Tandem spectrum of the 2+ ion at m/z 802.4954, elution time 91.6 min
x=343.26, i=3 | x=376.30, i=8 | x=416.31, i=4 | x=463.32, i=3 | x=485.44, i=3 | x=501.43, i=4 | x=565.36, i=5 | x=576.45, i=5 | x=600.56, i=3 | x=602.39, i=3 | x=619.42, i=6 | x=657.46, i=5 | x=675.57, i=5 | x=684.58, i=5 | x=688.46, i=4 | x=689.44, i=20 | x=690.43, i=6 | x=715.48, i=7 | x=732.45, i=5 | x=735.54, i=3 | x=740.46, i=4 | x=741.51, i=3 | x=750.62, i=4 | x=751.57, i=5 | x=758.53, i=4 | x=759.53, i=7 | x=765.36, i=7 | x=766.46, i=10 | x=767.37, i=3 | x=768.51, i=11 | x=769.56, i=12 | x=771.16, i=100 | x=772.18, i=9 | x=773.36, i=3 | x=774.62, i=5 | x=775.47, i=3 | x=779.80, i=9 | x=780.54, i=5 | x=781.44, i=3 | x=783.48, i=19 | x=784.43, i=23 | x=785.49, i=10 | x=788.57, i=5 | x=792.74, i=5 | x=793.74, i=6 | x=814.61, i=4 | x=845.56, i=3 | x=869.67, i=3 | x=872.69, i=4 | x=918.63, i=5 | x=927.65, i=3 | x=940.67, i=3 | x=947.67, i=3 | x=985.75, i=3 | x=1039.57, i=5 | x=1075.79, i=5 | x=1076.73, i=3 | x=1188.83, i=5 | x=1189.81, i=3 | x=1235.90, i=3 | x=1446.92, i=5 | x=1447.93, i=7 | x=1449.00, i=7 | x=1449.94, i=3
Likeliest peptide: (+229.16)-WLQLVAVPVPPR
Match confidence: probable, 90%
Elemental formula: C75[13C]4H127N18[15N]O16
Error: -3.1 ppm
Share of listed intensity explained: 12%
Cleavages seen: 7 of 11
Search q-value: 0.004
Protein's organism: Synechococcus elongatus
Observed mass: 1602.976 Da
Marked peaks:
416.31 b_1
501.43 a_2
565.36 y_5
657.46 b_3
735.54 y_7
869.67 b_5
940.67 b_6
947.67 y_9
1039.57 b_7
1075.79 y_10
1076.73 y_10+i
1188.83 y_11
1189.81 y_11+i
1235.90 b_9

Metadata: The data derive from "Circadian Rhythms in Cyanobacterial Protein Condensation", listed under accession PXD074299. The sample is from Synechococcus elongatus PCC 7942 = FACHB-805. Pellet and supernatant proteins chloroform-methanol extracted, trypsin digested, TMT labelled and fractionated; nano C18 Reprosil column, 180 min ACN gradient, Orbitrap Fusion Lumos DDA top20 HCD. Sample details: strain: PCC 7942; time: dusk; extract: soluble supernatant fraction. Digested with trypsin. Recorded with CID fragmentation (instrument: Orbitrap Fusion Lumos). Low-resolution MS/MS; allow 0.5 m/z on fragment masses.